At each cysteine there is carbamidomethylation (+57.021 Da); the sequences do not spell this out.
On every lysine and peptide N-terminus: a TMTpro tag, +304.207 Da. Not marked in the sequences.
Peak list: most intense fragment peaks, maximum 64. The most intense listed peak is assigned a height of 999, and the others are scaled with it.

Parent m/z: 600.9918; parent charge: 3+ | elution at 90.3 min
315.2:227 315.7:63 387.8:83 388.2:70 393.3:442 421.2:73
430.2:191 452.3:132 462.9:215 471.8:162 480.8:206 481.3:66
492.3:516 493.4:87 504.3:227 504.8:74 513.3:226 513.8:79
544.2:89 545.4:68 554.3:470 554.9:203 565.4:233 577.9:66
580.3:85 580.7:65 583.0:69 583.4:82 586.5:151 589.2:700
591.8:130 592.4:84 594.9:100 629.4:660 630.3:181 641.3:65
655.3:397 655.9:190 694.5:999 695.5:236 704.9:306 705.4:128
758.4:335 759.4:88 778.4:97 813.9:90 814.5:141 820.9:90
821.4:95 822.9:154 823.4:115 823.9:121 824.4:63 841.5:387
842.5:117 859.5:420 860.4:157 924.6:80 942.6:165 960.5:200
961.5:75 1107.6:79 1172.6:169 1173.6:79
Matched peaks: 393.3 [y3 +FAR], 492.3 [y4 +V], 629.4 [y5 +H], 758.4 [y6 +E], 859.5 [y7 +T], 430.2 [y7^2], 960.5 [y8 +T], 480.8 [y8^2], 1107.6 [y9 +F], 554.3 [y9^2], 452.3 [b1 +F], 565.4 [b2 +L], 694.5 [b3 +E], 841.5 [b4 +F], 942.6 [b5 +T], 1172.6 [b7 +TE], 655.3 [b8^2 +H], 704.9 [b9^2 +V], 778.4 [b10^2 +F], 813.9 [b11^2 +A], 924.6 [b5-H2O], 513.3 [b6-H2O^2], 577.9 [b7-H2O^2], 471.8 [y8-H2O^2 or b5^2], 493.4 [y4 isotope], 630.3 [y5 isotope], 695.5 [b3 isotope], 759.4 [y6 isotope], 842.5 [b4 isotope], 860.4 [y7 isotope], 961.5 [y8 isotope], 1173.6 [b7 isotope]
Ranked matches:
* FLEFTTEHVFAR	confident, 99%
Formula: C79[13C]7H126N18[15N]2O22
Share of listed intensity explained: 66%
Backbone bonds with an ion: 11 of 11
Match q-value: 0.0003
Measured neutral mass: 1799.954 Da
Residues the ladder does not order: none

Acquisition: The sample was prepared from Streptomyces formicae. Conditions of this sample: material: whole-cell biomass; medium: SFM agar; time: 5 days growth. The digestion used trypsin. Acquisition details: instrument Orbitrap Eclipse, fragmentation CID. Low-resolution MS/MS; allow 0.5 m/z on fragment masses.